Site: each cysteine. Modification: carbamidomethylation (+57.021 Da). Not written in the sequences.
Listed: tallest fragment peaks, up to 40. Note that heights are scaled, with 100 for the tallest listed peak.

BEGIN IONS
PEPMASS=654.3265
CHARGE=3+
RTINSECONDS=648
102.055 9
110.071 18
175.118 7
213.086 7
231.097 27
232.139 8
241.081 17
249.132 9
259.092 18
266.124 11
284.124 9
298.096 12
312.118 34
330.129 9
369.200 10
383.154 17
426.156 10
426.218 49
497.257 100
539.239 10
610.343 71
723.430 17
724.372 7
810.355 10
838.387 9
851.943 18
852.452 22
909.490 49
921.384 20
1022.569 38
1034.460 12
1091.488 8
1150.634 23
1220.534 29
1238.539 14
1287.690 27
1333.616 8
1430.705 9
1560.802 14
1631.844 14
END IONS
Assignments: a1 102.055; imm H 110.071; y1 175.118; a2 231.097; y2 232.139; b2-18 241.081; y5^2+ 249.132; b2 259.092; internal HQ 266.124; internal CH 298.096; b3-18 312.118; b3 330.129; y3 369.200; b4-18 383.154; internal CHQ 426.156; y4 426.218; y5 497.257; internal LCHQ 539.239; y6 610.343; y7 723.430; y13^2+ 724.372; y16^2+ 851.943; y16^2+ iso1 852.452; y9 909.490; b8-18 921.384; y10 1022.569; b9-18 1034.460; b10-18 1091.488; y11 1150.634; b11-18 1220.534; b11 1238.539; y12 1287.690; b12-18 1333.616; y13-17 1430.705; y14 1560.802; y15 1631.844
What it could be:
1) EEAALCHQLGELLAGHGR, very high
Elemental formula: C82H133N27O27S; Theoretical neutral mass: 1959.9585 Da; Error: -0.4 ppm; Share of listed intensity explained: 96%; Backbone bonds with an ion: 15 of 17; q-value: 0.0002; Observed mass: 1959.958 Da; Order taken from the database: G10-E11

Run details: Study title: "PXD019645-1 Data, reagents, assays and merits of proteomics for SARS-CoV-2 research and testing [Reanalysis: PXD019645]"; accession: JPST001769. Protease: trypsin. The instrument was Orbitrap Fusion Lumos.